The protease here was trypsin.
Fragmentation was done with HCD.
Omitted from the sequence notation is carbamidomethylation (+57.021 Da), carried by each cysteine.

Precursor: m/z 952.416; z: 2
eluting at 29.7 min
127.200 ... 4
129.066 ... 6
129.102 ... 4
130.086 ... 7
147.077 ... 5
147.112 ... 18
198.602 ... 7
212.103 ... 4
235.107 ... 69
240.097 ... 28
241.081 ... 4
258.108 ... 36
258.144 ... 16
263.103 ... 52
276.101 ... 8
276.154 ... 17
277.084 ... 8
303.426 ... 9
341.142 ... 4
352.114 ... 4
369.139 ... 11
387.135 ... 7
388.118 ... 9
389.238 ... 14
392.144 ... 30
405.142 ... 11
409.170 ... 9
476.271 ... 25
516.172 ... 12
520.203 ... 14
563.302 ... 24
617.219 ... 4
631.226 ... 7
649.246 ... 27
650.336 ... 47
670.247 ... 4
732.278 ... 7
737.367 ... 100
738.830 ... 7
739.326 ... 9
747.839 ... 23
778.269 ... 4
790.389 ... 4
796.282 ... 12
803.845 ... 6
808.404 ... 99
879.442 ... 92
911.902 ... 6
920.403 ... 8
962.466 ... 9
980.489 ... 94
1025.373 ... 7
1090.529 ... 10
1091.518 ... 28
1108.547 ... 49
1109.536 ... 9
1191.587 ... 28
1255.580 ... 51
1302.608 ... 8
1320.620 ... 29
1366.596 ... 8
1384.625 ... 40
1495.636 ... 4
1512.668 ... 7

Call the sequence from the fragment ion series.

Precursor record: m/z 952.416 | charge 2+ | neutral mass 1902.817 Da.

In the y series, reading runs from the C-terminus and begins at water plus a proton (19.018):
y1 147.112: +128.094 = K
y2 276.154: +129.042 = E
y3 389.238: +113.084 = L/I
y4 476.271: +87.033 = S
y5 563.302: +87.031 = S
y6 650.336: +87.034 = S
y7 737.367: +87.031 = S
y8 808.404: +71.037 = A
y9 879.442: +71.038 = A
y10 980.489: +101.047 = T
y11 1108.547: +128.058 = Q
y12 1255.580: +147.033 = M(+15.99)
y13 1384.625: +129.045 = E
How far from the last y ion to MH+? 519.20 = an unassigned stretch

b ladder as read from the N-terminus, with a proton (1.007) as the base:
b2 263.103: +262.096 = tentatively D + F, or M + M, order unknown
b3 392.144: +129.041 = E
b4 520.203: +128.059 = Q
b5 649.246: +129.043 = E
b6 796.282: +147.036 = M(+15.99)

Sequence with mass gaps: (262.096 Da)EQEM(+15.99)QTAASSSSLEK. I and L are not distinguished.

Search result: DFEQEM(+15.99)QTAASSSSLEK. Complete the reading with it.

262.096 = DF (calculated 262.095)
Whole peptide: calculated 1902.815 Da, measured 1902.817.

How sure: 0.99
Assignments:
- 129.102: y1-18
- 130.086: y1-17
- 147.112: y1
- 235.107: a2
- 240.097: int EQ-18
- 258.108: int EQ
- 258.144: y2-18
- 263.103: b2
- 276.101: int M(+15.99)Q
- 276.154: y2
- 277.084: int EM(+15.99)
- 387.135: int QEM(+15.99)-18
- 389.238: y3
- 392.144: b3
- 405.142: int QEM(+15.99)
- 476.271: y4
- 520.203: b4
- 563.302: y5
- 649.246: b5
- 650.336: y6
- 732.278: b6-64
- 737.367: y7
- 747.839: y14-18^2
- 778.269: b6-18
- 790.389: y8-18
- 796.282: b6
- 808.404: y8
- 879.442: y9
- 980.489: y10
- 1090.529: y11-18
- 1091.518: y11-17
- 1108.547: y11
- 1191.587: y12-64
- 1255.580: y12
- 1320.620: y13-64
- 1384.625: y13